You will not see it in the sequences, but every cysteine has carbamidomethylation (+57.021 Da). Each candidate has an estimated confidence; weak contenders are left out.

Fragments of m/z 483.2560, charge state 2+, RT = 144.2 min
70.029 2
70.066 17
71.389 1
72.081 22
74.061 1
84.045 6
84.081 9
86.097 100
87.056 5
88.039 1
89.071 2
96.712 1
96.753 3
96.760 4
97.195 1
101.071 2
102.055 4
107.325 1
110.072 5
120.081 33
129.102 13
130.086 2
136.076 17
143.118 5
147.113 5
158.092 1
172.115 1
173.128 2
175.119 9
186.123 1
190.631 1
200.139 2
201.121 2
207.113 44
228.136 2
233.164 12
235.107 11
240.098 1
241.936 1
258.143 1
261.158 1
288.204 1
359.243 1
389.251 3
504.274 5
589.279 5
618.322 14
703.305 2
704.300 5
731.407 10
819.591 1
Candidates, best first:
1) SFINDTLR 0.99
PTMs: none
Elemental formula: C42H68N12O14
Calculated mass: 964.4978 Da
Intensity explained: 64%
Neutral mass: 964.497 Da
Order not shown by the fragments: S1-F2
Matched peaks:
74.061,imm(T)
86.097,imm(L/I)
87.056,imm(N)
88.039,imm(D)
120.081,imm(F)
158.092,y1-NH3
175.119,y1
200.139,IN-CO internal
207.113,a2
228.136,IN internal
233.164,FI-CO internal
235.107,b2
261.158,FI internal
288.204,y2
389.251,y3
504.274,y4
618.322,y5
731.407,y6

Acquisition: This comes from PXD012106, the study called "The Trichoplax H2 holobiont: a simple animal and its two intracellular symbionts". Biological source: Trichoplax sp. H2. Experimental condition: material: whole animals. The digest was prepared with trypsin. The measurements used Q Exactive as the mass spectrometer and HCD for fragmentation.